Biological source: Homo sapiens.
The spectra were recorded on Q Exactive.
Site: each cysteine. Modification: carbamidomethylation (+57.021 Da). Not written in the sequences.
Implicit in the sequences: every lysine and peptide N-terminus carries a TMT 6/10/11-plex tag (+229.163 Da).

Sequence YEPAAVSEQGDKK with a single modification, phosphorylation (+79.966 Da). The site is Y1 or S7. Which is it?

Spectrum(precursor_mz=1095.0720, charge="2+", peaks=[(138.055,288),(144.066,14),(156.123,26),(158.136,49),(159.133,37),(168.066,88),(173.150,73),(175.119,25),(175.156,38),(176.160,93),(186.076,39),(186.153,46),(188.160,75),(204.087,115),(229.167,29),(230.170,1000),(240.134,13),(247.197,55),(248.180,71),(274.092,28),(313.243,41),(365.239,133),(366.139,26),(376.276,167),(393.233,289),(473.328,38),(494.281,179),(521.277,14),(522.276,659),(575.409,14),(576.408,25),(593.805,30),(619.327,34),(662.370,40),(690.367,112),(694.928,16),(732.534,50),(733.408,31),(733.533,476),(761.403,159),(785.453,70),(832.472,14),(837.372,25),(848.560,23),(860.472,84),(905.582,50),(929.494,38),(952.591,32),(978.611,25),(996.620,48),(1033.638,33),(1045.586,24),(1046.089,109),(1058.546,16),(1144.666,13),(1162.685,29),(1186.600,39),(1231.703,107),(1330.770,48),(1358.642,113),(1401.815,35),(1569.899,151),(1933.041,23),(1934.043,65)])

The site of modification is S7; the peptide is YEPAAVS(ph)EQGDKK. It is S7, and not Y1, that fits b(1) at 393.233, b(2) at 522.276 and b(5) at 761.403.

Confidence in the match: very strong, 99%
Ion assignments:
whole tag 230.170
PAA internal 240.134
a(1) 365.239
y(1) 376.276
b(1) 393.233
a(2) 494.281
b(2) 522.276
b(3) 619.327
a(4) 662.370
b(4) 690.367
a(5) 733.408
y(2) 733.533
b(5) 761.403
y(11)-H3PO4++ 785.453
a(6) 832.472
y(3) 848.560
b(6) 860.472
y(4) 905.582
b(7)-H3PO4 929.494
y(5) 1033.638
prec-H3PO4++ 1046.089
y(6)-H2O 1144.666
y(6) 1162.685
b(9)-H3PO4 1186.600
y(7)-H3PO4 1231.703
y(8)-H3PO4 1330.770
b(11)-H3PO4 1358.642
y(9)-H3PO4 1401.815
y(11)-H3PO4 1569.899